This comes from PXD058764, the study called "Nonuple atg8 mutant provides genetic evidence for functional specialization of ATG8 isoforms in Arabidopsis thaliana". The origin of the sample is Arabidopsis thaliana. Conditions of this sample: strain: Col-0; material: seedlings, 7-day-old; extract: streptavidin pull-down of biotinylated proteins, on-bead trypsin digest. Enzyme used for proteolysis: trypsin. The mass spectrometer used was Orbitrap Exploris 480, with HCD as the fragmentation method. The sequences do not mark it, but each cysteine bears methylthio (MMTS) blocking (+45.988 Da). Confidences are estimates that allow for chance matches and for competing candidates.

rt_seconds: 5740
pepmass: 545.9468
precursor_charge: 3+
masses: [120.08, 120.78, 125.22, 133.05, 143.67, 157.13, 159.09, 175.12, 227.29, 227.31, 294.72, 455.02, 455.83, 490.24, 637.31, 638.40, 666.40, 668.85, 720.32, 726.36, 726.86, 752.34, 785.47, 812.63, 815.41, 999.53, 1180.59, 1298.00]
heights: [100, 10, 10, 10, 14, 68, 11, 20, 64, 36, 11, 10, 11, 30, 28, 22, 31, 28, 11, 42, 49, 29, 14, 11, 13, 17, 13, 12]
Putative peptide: AIDRPLFADFWER (confidence 99%)
PTMs: none
Molecular formula: C77H110N20O20
Explained intensity: 67%
Cleavages seen: 8 of 12
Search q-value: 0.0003
Identified fragments:
* 120.08 = immonium F
* 157.13 = a2
* 159.09 = immonium W
* 175.12 = y1
* 490.24 = y3
* 637.31 = y4
* 638.40 = a6
* 666.40 = b6
* 668.85 = y10 2+
* 726.36 = y11 2+
* 726.86 = y11 2+ M+1
* 752.34 = y5
* 999.53 = b9
* 1180.59 = y9